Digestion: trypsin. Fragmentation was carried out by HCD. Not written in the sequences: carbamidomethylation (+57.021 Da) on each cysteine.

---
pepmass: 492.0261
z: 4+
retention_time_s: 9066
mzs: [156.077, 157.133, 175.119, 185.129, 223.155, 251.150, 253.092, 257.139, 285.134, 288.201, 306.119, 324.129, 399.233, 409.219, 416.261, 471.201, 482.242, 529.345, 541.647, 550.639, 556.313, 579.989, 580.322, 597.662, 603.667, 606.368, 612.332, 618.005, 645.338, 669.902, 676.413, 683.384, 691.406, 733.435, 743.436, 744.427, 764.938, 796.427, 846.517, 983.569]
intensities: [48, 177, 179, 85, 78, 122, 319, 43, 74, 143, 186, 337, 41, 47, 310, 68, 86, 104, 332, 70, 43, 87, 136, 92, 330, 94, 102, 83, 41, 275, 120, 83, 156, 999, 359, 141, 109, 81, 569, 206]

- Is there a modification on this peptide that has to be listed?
  Yes, it bears carbamylation on the N-terminus.

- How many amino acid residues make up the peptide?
  17 residues in total.

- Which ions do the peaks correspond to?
  y1 175.119
int. LH-CO 223.155
int. LH 251.150
int. DH 253.092
int. HF-CO 257.139
int. HF 285.134
y2 288.201
int. ADH 324.129
y3-NH3 399.233
y3 416.261
int. ADHF 471.201
y4 529.345
y14^3 541.647
y15^3 579.989
y15^3+i 580.322
b16^3 597.662
y16^3 603.667
b12^2 645.338
y12^2 669.902
y5 676.413
y6 733.435
y13^2 743.436
y7 846.517
y8 983.569

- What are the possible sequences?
  [Carbamyl]-LADHFGGKLHLGFIQIR
Match confidence: very high

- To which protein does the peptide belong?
  Putative RNA-binding protein Luc7-like 1 (LUC7L, Q9NQ29), residues 206 to 222.

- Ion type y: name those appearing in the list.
  y1, y2, y3, y4, y5, y6, y7, y8, y12, y13, y14, y15 and y16.

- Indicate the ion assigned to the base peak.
  m/z 733.435 is y6: the last 6 residues (GFIQIR), charge 1+.